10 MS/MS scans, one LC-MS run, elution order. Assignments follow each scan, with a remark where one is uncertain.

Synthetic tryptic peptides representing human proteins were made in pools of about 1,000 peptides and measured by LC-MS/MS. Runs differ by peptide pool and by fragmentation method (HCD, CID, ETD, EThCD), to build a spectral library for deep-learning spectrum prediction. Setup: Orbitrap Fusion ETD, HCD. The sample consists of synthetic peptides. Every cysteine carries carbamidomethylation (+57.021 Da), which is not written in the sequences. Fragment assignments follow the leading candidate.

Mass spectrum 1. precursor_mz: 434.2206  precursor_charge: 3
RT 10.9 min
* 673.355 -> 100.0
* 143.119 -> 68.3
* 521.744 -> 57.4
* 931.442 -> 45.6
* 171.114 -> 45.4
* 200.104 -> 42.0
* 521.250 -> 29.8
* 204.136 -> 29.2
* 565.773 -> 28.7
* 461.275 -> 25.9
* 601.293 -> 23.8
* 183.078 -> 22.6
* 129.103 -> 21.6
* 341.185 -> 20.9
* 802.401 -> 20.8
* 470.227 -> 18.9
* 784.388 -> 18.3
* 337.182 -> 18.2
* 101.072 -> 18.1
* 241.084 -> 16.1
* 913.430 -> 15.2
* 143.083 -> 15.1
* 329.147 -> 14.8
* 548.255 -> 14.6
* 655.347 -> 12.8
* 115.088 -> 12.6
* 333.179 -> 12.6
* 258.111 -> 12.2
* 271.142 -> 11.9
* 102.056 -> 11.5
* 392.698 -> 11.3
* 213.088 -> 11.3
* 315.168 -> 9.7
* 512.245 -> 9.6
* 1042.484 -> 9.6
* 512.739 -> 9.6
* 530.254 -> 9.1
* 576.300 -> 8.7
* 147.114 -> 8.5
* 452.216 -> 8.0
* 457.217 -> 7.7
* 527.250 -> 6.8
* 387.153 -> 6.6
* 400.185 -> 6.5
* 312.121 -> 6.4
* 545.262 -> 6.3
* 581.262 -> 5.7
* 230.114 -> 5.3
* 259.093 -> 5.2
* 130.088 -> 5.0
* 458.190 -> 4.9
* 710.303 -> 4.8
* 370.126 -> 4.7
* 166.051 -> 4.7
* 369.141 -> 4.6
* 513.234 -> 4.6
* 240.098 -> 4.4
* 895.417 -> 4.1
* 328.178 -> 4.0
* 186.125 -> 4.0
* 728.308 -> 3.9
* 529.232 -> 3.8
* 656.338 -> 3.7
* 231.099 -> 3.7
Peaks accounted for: 147.114 (y1 +K), 204.136 (y2 +G), 333.179 (y3 +E), 461.275 (y4 +K), 576.300 (y5 +D), 673.355 (y6 +P), 337.182 (y6²⁺), 802.401 (y7 +E), 931.442 (y8 +E), 530.254 (y9²⁺ +Q), 565.773 (y10²⁺ +A), 601.293 (y11²⁺ +A), 171.114 (b2 +VA), 129.103 (y1-H2O), 130.088 (y1-NH3), 186.125 (y2-H2O), 315.168 (y3-H2O), 655.347 (y6-H2O), 328.178 (y6-H2O²⁺), 784.388 (y7-H2O), 392.698 (y7-H2O²⁺), 913.430 (y8-H2O), 457.217 (y8-H2O²⁺), 1042.484 (y9-NH3), 521.250 (y9-H2O²⁺), 521.744 (y9-NH3²⁺), 143.119 (a2), 115.088 (AA-CO internal), 143.083 (AA internal), 200.104 (AQ internal), 213.088 (PD internal), 230.114 (QE-CO internal), 231.099 (EE-CO internal), 240.098 (QE-H2O internal), 241.084 (EE-H2O internal), 258.111 (QE internal), 259.093 (EE internal), 271.142 (AAQ internal), 329.147 (AQE internal), 341.185 (PDK internal), 369.141 (QEE-H2O internal), 387.153 (QEE internal), 400.185 (AAQE internal), 458.190 (AQEE internal), 470.227 (EPDK internal), 527.250 (PDKEG internal), 101.072 (Q immonium), 102.056 (E immonium)
Suggested sequence: VAAQEEPDKEGK [firm]
Error: +7.1 ppm; Explained intensity: 89%; Peptide ends: one end was not made by the enzyme; Order not fixed by the main ion series: none

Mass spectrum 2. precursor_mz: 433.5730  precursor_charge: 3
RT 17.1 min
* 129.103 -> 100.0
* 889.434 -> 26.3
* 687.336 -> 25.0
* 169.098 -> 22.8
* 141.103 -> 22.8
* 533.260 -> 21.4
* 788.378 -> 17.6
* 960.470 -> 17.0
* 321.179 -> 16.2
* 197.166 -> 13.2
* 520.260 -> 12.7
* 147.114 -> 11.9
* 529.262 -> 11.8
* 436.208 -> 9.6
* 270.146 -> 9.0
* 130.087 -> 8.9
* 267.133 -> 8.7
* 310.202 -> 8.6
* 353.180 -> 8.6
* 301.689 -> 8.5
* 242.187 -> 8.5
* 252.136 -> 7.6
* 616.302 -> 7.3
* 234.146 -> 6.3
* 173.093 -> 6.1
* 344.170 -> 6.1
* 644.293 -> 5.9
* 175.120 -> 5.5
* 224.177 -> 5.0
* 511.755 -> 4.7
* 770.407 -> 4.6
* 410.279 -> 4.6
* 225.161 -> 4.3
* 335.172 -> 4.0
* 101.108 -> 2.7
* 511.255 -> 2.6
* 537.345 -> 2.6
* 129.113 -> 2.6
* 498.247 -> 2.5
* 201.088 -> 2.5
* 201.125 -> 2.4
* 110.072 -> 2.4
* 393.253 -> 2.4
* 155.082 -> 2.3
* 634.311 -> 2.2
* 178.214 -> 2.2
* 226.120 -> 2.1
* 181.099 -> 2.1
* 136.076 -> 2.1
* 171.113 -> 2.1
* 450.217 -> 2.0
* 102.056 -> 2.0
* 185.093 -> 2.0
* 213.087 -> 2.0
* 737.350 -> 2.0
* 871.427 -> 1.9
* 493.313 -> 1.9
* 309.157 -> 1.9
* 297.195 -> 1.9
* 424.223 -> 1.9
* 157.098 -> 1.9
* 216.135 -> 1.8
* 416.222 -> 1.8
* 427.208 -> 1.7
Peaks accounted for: -
Suggested sequence: unknown

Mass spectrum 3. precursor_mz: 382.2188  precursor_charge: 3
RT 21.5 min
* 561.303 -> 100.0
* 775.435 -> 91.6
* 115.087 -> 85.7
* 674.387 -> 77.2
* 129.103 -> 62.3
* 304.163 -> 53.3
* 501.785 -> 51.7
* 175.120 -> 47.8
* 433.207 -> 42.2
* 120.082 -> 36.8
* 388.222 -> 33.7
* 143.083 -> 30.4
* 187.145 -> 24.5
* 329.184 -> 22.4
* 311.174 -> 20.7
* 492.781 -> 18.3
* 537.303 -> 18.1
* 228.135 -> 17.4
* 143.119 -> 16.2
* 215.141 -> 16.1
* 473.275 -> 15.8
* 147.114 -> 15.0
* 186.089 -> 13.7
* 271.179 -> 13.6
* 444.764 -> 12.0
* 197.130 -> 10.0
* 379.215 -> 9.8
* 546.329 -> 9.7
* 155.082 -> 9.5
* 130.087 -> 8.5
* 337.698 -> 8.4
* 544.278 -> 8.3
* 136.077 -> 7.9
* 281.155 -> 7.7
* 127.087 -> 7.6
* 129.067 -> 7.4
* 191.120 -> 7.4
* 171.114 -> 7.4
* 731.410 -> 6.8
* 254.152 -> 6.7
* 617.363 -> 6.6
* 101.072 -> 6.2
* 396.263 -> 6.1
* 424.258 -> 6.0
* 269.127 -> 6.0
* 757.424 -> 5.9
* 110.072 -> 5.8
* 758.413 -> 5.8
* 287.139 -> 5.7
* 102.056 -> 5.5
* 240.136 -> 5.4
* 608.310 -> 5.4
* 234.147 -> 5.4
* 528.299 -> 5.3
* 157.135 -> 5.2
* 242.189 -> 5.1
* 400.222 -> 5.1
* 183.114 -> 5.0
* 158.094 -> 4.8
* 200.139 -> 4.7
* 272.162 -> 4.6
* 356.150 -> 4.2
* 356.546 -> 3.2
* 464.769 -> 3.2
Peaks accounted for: 175.120 (y1 +R), 304.163 (y2 +E), 433.207 (y3 +E), 561.303 (y4 +K), 281.155 (y4²⁺), 674.387 (y5 +L), 337.698 (y5²⁺), 775.435 (y6 +T), 388.222 (y6²⁺), 444.764 (y7²⁺ +L), 473.275 (y8²⁺ +G), 501.785 (y9²⁺ +G), 537.303 (y10²⁺ +A), 143.083 (b2 +AA), 158.094 (y1-NH3), 287.139 (y2-NH3), 544.278 (y4-NH3), 329.184 (y5-NH3²⁺), 757.424 (y6-H2O), 758.413 (y6-NH3), 379.215 (y6-H2O²⁺), 492.781 (y9-H2O²⁺), 528.299 (y10-H2O²⁺), 115.087 (a2), 101.072 (AG-CO internal), 129.067 (AG internal), 143.119 (GL-CO internal), 171.114 (GL internal), 186.089 (AGG internal), 187.145 (LT-CO internal), 197.130 (LT-H2O internal), 215.141 (LT internal), 228.135 (GGL internal), 242.189 (LK internal), 254.152 (GLT-H2O internal), 272.162 (GLT internal), 102.056 (E immonium)
Suggested sequence: AAGGLTLKEER [firm]
Error: +8.5 ppm; Explained intensity: 76%; Peptide ends: one end was not made by the enzyme; Order not fixed by the main ion series: none

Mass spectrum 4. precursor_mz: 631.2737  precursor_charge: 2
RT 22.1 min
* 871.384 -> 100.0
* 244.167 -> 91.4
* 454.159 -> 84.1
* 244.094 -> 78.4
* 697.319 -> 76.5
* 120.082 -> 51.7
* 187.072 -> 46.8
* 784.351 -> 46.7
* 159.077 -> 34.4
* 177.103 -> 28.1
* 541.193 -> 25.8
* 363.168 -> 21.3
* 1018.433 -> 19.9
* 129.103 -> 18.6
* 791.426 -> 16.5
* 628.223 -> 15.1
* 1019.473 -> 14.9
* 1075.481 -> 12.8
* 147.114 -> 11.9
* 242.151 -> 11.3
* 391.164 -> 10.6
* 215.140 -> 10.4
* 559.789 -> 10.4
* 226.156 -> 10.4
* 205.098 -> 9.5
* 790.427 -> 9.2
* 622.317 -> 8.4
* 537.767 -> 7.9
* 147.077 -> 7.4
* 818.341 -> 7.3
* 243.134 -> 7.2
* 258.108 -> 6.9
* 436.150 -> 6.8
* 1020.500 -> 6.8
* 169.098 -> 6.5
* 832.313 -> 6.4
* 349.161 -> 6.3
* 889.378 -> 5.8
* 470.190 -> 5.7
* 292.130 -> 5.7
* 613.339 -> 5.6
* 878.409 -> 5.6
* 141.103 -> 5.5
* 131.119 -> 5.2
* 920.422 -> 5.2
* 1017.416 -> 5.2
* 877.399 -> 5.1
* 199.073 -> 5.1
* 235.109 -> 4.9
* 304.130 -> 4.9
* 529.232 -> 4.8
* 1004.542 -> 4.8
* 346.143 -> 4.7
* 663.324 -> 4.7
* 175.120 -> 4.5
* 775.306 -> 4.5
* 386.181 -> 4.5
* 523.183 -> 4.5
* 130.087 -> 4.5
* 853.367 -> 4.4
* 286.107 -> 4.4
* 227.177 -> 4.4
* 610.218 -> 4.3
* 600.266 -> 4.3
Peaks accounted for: 147.114 (y1 +K), 244.167 (y2 +P), 600.266 (y6), 697.319 (y7 +P), 349.161 (y7²⁺), 784.351 (y8 +S), 871.384 (y9 +S), 1075.481 (y11 +GF), 187.072 (b2 +DA), 244.094 (b3 +G), 391.164 (b4 +F), 129.103 (y1-H2O), 130.087 (y1-NH3), 226.156 (y2-H2O), 853.367 (y9-H2O), 529.232 (y11-H2O²⁺), 159.077 (a2), 363.168 (a4), 177.103 (GF-CO internal), 205.098 (GF internal), 235.109 (FS internal), 292.130 (GFS internal), 454.159 (PDGSD(-18.01) internal), 120.082 (F immonium)
Suggested sequence: DAGFSSPDGSD(-18.01)PK [speculative]; DAGFSSPD(-18.01)GSDPK [speculative]; DAGFSSPDGS(-18.01)DPK [speculative]

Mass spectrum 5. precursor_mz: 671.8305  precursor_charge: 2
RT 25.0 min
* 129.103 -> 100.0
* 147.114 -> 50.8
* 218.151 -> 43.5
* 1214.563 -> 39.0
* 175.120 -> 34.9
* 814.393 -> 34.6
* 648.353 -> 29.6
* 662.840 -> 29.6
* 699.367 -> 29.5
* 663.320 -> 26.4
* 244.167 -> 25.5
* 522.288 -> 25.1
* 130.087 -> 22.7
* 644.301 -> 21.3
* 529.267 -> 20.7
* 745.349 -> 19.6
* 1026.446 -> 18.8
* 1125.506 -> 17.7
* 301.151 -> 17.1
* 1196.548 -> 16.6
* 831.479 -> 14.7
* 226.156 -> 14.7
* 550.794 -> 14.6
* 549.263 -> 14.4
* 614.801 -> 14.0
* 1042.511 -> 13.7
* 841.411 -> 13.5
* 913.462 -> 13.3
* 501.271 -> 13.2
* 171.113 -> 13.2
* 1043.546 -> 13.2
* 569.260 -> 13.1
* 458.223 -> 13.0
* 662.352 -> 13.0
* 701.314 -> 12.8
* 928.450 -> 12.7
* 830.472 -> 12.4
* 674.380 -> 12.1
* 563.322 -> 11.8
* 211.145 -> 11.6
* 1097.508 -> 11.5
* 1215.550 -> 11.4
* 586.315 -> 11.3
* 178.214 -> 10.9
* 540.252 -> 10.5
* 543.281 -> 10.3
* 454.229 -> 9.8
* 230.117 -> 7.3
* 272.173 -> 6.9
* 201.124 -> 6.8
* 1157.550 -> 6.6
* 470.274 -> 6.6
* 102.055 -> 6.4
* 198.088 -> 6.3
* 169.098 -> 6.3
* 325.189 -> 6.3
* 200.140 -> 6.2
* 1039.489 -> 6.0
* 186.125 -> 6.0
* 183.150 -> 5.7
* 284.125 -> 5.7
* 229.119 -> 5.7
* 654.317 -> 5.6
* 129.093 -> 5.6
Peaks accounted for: 147.114 (y1 +K), 218.151 (y2 +A), 543.281 (y5 +D(-18.01)EV), 699.367 (y7 +GV), 814.393 (y8 +D), 913.462 (y9 +V), 1042.511 (y10 +E), 1157.550 (y11 +D), 1214.563 (y12 +G), 186.125 (b2 +KG), 301.151 (b3 +D), 529.267 (b5 +EV), 644.301 (b6 +D), 701.314 (b7 +G), 1026.446 (b10 +VD(-18.01)E), 1125.506 (b11 +V), 1196.548 (b12 +A), 129.103 (y1-H2O), 130.087 (y1-NH3), 200.140 (y2-H2O), 201.124 (y2-NH3), 169.098 (b2-NH3), 284.125 (b3-NH3), 501.271 (a5), 1097.508 (a11), 663.320 (prec-NH3²⁺), 171.113 (VA internal), 229.119 (EV internal), 102.055 (E immonium), 1215.550 (y12+i)
Suggested sequence: KGDEVDGVD(-18.01)EVAK [tentative]; KGDEVDGVDE(-18.01)VAK [speculative]

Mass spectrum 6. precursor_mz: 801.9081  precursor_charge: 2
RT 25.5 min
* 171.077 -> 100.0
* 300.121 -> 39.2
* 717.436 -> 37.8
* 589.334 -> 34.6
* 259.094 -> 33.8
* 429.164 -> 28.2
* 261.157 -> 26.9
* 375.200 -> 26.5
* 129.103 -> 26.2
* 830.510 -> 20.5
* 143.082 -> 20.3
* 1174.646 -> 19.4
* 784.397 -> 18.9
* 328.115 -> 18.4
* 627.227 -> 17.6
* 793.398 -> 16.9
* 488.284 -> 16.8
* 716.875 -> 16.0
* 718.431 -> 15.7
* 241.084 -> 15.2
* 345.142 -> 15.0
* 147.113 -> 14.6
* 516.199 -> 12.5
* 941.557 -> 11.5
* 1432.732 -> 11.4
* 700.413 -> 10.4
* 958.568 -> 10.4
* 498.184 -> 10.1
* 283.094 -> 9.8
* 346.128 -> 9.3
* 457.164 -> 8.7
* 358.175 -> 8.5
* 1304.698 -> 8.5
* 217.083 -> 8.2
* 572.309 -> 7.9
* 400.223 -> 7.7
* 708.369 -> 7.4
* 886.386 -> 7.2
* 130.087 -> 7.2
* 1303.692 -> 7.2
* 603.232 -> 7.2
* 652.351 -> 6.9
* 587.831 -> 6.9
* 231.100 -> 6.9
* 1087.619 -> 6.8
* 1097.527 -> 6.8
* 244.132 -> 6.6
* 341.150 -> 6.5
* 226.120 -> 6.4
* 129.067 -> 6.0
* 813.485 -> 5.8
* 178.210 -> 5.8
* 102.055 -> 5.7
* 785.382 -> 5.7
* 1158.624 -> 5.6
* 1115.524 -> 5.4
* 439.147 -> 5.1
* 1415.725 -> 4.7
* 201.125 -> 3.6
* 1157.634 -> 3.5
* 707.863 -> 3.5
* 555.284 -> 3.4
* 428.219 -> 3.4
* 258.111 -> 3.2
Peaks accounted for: 147.113 (y1 +K), 261.157 (y2 +N), 375.200 (y3 +N), 488.284 (y4 +L), 589.334 (y5 +T), 717.436 (y6 +K), 830.510 (y7 +I), 958.568 (y8 +Q), 1087.619 (y9 +E), 1174.646 (y10 +S), 587.831 (y10²⁺), 1303.692 (y11 +E), 652.351 (y11²⁺), 1432.732 (y12 +E), 716.875 (y12²⁺), 171.077 (b1 +(+42.01)-Q), 300.121 (b2 +E), 429.164 (b3 +E), 516.199 (b4 +S), 886.386 (b7 +EQI), 1115.524 (b9 +KT), 129.103 (y1-H2O), 130.087 (y1-NH3), 244.132 (y2-NH3), 358.175 (y3-NH3), 572.309 (y5-NH3), 700.413 (y6-NH3), 813.485 (y7-NH3), 941.557 (y8-NH3), 1157.634 (y10-NH3), 1415.725 (y12-NH3), 707.863 (y12-H2O²⁺), 708.369 (y12-NH3²⁺), 283.094 (b2-NH3), 498.184 (b4-H2O), 627.227 (b5-H2O), 1097.527 (b9-H2O), 143.082 (a1), 793.398 (prec-NH3²⁺), 217.083 (ES internal), 231.100 (EE-CO internal), 241.084 (EE-H2O internal), 258.111 (EQ internal), 259.094 (EE internal), 328.115 (EES-H2O internal), 345.142 (SEQ internal), 346.128 (EES internal), 102.055 (E immonium), 718.431 (y6+i), 1304.698 (y11+i)
Suggested sequence: (+42.01)-QEESEQIKTLNNK [good]
Error: +7.5 ppm; Explained intensity: 89%; Order not fixed by the main ion series: none

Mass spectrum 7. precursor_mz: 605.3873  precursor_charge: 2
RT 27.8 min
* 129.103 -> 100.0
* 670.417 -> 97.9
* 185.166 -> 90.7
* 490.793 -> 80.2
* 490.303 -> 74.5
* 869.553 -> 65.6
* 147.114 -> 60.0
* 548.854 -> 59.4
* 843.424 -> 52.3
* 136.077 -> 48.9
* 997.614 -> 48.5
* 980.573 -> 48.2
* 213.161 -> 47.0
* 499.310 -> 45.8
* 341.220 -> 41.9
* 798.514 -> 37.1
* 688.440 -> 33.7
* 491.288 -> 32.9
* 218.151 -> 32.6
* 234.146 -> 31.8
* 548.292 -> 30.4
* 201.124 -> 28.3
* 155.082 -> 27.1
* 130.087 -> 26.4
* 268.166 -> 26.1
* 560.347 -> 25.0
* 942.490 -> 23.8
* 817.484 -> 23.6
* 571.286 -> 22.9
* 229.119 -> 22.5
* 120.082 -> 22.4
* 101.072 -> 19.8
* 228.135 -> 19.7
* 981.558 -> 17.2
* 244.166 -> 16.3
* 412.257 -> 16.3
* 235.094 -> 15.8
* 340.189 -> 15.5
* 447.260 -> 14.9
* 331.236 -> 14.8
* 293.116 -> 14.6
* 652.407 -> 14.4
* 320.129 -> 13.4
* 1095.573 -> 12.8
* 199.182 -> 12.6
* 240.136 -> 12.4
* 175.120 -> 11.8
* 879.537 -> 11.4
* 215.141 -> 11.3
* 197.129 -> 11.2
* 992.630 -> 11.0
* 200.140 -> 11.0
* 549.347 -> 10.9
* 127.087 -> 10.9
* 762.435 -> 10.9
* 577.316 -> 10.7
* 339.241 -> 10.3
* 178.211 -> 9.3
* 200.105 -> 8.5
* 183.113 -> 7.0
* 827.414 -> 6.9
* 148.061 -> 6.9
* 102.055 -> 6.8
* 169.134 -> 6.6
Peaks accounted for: 147.114 (y1 +K), 218.151 (y2 +A), 331.236 (y3 +I), 670.417 (y6 +PLE), 798.514 (y7 +K), 869.553 (y8 +A), 997.614 (y9 +Q), 499.310 (y9²⁺), 213.161 (b2 +IV), 341.220 (b3 +Q), 412.257 (b4 +A), 879.537 (b8), 992.630 (b9 +I), 129.103 (y1-H2O), 130.087 (y1-NH3), 200.140 (y2-H2O), 201.124 (y2-NH3), 652.407 (y6-H2O), 980.573 (y9-NH3), 490.303 (y9-H2O²⁺), 490.793 (y9-NH3²⁺), 185.166 (a2), 200.105 (QA internal), 228.135 (VQ internal), 339.241 (KPL internal), 340.189 (PLE internal), 101.072 (Q immonium), 102.055 (E immonium), 491.288 (y9-NH3²⁺+i)
Suggested sequence: IVQAKPLEIAK [firm]
Error: +8.9 ppm; Explained intensity: 62%; Peptide ends: one end was not made by the enzyme; Order not fixed by the main ion series: I1-V2, P6-E8

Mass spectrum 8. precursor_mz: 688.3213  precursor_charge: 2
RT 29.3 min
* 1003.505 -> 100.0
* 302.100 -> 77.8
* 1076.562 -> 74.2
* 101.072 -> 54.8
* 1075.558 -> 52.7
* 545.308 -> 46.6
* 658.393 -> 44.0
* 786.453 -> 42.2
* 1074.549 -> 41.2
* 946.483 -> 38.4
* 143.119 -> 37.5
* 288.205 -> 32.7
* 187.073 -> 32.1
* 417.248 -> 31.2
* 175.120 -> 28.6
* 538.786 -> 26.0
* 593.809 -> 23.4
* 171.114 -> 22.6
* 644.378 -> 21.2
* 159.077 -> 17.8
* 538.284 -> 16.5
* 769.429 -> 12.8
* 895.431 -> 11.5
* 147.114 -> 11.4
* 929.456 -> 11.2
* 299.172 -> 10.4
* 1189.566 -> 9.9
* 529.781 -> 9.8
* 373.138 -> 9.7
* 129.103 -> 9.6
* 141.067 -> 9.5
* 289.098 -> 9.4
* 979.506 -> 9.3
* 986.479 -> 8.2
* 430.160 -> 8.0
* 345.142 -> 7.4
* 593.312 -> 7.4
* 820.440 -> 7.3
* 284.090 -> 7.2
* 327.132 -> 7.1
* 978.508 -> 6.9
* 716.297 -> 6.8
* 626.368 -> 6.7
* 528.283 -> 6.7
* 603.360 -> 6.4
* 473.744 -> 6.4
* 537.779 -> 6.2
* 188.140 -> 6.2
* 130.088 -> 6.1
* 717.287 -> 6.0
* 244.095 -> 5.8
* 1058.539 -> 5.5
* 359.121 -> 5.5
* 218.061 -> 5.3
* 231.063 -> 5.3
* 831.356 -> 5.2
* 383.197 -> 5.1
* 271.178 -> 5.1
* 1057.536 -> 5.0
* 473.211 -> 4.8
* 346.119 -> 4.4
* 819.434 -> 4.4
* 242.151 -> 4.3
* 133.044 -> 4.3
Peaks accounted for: 175.120 (y1 +R), 288.205 (y2 +L), 417.248 (y3 +E), 545.308 (y4 +Q), 658.393 (y5 +L), 786.453 (y6 +Q), 946.483 (y7 +C), 473.744 (y7²⁺), 1003.505 (y8 +G), 1074.549 (y9 +A), 537.779 (y9²⁺), 1189.566 (y10 +D), 187.073 (b2 +AD), 302.100 (b3 +D), 373.138 (b4 +A), 430.160 (b5 +G), 271.178 (y2-NH3), 528.283 (y4-NH3), 769.429 (y6-NH3), 929.456 (y7-NH3), 986.479 (y8-NH3), 284.090 (b3-H2O), 159.077 (a2), 345.142 (a4), 218.061 (GC internal), 231.063 (DD internal), 242.151 (QL internal), 244.095 (DAG internal), 289.098 (CQ internal), 346.119 (GCQ internal), 359.121 (DDAG internal), 101.072 (Q immonium), 133.044 (C(cam) immonium), 1075.558 (y9+i)
Suggested sequence: ADDAGCQLQELR [firm]
Error: +6.0 ppm; Explained intensity: 67%; Peptide ends: one end was not made by the enzyme; Order not fixed by the main ion series: A1-D2

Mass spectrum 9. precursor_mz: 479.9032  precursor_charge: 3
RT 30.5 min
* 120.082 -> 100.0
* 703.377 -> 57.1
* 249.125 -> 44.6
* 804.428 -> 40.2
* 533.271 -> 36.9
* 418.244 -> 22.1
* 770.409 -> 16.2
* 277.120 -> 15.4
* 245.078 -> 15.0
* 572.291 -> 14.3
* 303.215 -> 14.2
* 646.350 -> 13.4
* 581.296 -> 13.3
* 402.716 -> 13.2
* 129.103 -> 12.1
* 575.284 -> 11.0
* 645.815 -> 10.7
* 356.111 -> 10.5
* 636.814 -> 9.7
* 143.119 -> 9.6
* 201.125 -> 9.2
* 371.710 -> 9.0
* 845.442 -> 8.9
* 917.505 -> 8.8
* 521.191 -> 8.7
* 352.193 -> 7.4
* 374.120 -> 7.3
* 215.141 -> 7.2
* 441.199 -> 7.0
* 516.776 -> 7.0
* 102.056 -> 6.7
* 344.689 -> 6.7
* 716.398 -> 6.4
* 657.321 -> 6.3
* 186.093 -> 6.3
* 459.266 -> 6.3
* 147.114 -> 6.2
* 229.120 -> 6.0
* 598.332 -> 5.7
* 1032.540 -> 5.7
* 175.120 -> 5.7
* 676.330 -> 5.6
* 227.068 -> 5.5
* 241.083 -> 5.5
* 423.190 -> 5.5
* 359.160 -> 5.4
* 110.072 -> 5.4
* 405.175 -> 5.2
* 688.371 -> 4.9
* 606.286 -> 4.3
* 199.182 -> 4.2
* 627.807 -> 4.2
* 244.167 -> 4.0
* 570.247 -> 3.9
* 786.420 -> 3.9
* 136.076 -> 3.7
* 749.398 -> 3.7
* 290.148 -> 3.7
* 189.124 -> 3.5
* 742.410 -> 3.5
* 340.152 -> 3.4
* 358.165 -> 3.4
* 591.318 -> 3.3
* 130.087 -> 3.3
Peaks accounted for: 147.114 (y1 +K), 303.215 (y2 +R), 418.244 (y3 +D), 533.271 (y4 +D), 646.350 (y5 +I), 703.377 (y6 +G), 352.193 (y6²⁺), 804.428 (y7 +T), 402.716 (y7²⁺), 917.505 (y8 +L), 1032.540 (y9 +D), 516.776 (y9²⁺), 581.296 (y10²⁺ +E), 645.815 (y11²⁺ +E), 277.120 (b2 +FE), 521.191 (b4 +ED), 129.103 (y1-H2O), 130.087 (y1-NH3), 786.420 (y7-H2O), 572.291 (y10-H2O²⁺), 636.814 (y11-H2O²⁺), 249.125 (a2), 201.125 (DL-CO internal), 215.141 (LT internal), 227.068 (ED-H2O internal), 229.120 (DL internal), 245.078 (ED internal), 340.152 (EDL-H2O internal), 356.111 (EED-H2O internal), 358.165 (EDL internal), 374.120 (EED internal), 102.056 (E immonium), 120.082 (F immonium)
Suggested sequence: FEEDLTGIDDRK [firm]
Error: +6.6 ppm; Explained intensity: 75%; Peptide ends: one end was not made by the enzyme; Order not fixed by the main ion series: none

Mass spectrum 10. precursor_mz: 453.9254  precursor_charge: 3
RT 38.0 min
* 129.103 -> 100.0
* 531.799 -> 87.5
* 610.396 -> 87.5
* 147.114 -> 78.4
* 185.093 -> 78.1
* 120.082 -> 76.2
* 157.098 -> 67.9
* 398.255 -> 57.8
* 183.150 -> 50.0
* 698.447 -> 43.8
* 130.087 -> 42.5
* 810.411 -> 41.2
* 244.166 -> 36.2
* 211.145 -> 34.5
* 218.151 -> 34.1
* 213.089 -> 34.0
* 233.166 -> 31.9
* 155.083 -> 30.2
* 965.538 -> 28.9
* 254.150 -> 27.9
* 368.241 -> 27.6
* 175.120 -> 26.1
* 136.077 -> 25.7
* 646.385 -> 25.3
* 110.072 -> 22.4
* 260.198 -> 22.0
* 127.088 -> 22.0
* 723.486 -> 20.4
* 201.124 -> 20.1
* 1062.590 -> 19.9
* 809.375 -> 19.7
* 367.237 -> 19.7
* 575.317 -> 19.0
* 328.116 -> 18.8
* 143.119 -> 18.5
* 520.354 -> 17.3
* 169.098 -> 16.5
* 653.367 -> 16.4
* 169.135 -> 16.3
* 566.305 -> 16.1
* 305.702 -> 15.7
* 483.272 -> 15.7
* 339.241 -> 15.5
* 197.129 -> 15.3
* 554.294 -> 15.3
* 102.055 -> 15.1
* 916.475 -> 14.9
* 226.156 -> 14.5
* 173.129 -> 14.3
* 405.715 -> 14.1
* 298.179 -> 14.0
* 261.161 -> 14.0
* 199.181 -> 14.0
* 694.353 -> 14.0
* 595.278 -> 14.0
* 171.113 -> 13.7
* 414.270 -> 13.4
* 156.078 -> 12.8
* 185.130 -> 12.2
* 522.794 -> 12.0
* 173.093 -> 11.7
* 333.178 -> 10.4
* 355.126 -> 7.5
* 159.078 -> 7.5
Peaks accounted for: 147.114 (y1 +K), 260.198 (y2 +L), 520.354 (y4 +FL), 368.241 (y6²⁺ +SK), 965.538 (y8 +DD), 483.272 (y8²⁺), 1062.590 (y9 +P), 531.799 (y9²⁺), 575.317 (y10²⁺ +S), 211.145 (b2 +IP), 298.179 (b3 +S), 129.103 (y1-H2O), 130.087 (y1-NH3), 522.794 (y9-H2O²⁺), 566.305 (y10-H2O²⁺), 183.150 (a2), 328.116 (PDD internal), 120.082 (F immonium)
Suggested sequence: IPSPDDSKFLLK [firm]
Error: +7.2 ppm; Explained intensity: 38%; Peptide ends: one end was not made by the enzyme; Order not fixed by the main ion series: I1-P2, S7-K8, F9-L10